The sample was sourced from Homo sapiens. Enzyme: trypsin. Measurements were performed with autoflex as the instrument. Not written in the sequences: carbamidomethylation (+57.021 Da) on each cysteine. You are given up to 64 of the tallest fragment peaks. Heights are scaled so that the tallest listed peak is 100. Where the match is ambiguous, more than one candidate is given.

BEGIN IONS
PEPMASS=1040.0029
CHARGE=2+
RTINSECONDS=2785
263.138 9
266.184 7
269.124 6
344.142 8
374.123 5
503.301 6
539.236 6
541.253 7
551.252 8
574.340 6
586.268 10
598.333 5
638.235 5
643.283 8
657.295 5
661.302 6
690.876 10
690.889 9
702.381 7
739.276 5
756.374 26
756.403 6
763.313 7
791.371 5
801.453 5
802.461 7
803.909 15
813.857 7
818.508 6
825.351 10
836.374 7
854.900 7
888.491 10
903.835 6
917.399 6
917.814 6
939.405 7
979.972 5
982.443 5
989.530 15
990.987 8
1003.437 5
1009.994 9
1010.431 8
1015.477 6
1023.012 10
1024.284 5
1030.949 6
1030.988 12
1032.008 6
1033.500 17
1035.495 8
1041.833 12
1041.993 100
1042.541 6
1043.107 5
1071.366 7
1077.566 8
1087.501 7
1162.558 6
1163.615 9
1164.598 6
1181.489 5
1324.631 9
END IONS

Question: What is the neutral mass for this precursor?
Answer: That works out to 2077.991 Da: (m/z − 1.00728) × 2.

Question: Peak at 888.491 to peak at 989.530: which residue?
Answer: Observed difference: 101.039. Matching residue: threonine (T). Residue mass: 101.048.

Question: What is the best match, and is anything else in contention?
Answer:
- VDEEIGLCSSTSVQAASGIR (confidence 0.99)

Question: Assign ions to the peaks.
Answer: 756.374: b7 | 803.909: y16(2+) | 989.530: y10 | 1030.988: precursor-H2O(2+) | 586.268: b5 | 888.491: y9 | 1163.615: y12 | 643.283: b6 | 344.142: b3 | 702.381: y7 | 503.301: y5 | 801.453: y8 | 1003.437: b9

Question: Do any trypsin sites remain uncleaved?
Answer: No.

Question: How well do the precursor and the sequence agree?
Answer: We calculate m/z 1040.0048, so the error is -1.8 ppm.